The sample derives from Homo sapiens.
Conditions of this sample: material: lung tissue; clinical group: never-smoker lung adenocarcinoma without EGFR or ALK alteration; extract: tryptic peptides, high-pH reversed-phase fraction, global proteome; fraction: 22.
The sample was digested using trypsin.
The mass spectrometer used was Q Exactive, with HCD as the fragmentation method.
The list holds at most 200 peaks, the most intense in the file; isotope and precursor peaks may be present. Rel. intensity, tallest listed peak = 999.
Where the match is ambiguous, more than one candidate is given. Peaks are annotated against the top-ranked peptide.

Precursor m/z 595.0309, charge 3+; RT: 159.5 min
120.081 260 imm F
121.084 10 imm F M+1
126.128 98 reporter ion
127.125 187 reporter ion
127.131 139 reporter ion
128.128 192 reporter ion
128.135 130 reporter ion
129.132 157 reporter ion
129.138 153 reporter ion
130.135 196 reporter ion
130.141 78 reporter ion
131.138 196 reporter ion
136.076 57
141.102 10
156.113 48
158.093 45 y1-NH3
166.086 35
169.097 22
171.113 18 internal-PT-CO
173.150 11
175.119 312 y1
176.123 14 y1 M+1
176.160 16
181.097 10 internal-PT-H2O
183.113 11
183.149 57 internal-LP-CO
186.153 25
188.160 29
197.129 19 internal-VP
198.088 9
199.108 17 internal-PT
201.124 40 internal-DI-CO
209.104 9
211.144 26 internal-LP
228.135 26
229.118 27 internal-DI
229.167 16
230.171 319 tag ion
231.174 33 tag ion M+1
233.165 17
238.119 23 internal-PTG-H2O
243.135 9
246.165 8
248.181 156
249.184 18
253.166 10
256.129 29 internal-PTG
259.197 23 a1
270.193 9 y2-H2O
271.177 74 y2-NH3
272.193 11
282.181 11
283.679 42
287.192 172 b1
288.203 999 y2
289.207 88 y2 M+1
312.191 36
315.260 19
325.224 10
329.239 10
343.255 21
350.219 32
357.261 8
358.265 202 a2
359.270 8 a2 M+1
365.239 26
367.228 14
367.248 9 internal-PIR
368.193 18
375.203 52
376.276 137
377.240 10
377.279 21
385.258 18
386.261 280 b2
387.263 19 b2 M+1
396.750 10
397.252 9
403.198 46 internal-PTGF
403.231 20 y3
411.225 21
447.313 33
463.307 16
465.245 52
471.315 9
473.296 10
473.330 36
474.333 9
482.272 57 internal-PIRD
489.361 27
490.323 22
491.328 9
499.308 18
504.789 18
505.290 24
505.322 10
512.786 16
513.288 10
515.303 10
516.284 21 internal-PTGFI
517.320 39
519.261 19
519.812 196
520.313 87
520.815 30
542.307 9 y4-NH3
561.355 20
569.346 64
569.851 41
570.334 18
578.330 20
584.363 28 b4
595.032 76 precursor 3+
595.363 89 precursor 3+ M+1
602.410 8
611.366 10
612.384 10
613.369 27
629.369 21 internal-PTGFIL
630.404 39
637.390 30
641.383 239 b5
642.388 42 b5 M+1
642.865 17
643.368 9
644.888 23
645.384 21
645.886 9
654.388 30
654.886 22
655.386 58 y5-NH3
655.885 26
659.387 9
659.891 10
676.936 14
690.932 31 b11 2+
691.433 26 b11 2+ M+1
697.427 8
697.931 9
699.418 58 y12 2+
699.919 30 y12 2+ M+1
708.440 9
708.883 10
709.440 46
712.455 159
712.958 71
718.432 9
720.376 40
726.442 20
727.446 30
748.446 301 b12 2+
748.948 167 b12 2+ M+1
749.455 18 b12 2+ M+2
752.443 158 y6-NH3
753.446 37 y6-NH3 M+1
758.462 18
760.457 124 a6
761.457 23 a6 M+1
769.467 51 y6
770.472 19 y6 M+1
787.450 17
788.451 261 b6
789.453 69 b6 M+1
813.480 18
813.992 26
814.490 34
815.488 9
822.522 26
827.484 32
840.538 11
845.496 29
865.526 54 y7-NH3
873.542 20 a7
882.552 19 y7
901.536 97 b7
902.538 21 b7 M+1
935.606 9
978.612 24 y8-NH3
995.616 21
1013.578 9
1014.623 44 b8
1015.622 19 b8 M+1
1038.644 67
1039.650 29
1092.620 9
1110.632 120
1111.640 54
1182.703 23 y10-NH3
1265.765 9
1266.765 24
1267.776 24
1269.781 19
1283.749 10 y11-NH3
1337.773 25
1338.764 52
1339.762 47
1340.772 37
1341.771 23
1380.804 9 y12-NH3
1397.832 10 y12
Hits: {"[+229.1629]-GVPTGFILPIRDIR": 0.99}
Mods: a TMT 6/10/11-plex tag on the N-terminus; Formula: C80[13C]4H140N21[15N]O20; Matched intensity: 67%; Protein: C-1-tetrahydrofolate synthase, cytoplasmic (MTHFD1, P11586); Observed mass: 1782.071 Da